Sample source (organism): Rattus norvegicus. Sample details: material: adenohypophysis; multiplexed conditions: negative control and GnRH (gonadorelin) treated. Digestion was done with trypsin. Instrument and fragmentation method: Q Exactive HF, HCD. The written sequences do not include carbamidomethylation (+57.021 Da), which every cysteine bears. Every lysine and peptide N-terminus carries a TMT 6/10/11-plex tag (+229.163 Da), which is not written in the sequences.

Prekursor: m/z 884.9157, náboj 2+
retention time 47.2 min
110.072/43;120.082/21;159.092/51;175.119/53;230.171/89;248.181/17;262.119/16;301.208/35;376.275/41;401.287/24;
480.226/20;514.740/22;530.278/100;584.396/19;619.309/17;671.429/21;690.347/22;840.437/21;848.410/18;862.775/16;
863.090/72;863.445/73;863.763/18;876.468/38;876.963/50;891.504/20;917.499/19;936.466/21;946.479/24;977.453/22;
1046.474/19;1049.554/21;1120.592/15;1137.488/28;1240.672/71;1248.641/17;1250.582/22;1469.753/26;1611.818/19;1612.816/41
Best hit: SCAAAGTECLISGWG (0.90)
Molecular formula: C71[13C]4H118N19[15N]O25S2 | Monoisotopic mass: 1767.8123 Da | Precursor error: +2.6 ppm | Share of listed intensity explained: 22% | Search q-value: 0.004 | Protein match: Trypsin (P00761) | Residues: 116-130 | Species: Sus scrofa | Peptide ends: one end was not made by the enzyme | Order not shown by the fragments: S1-A4, G6-T7, I11-G13, W14-G15
Labelled peaks:
159.092  imm(W)
230.171  intact tag
262.119  y2
619.309  b4
690.347  b5
848.410  b7
977.453  b8
1137.488  b9
1250.582  b10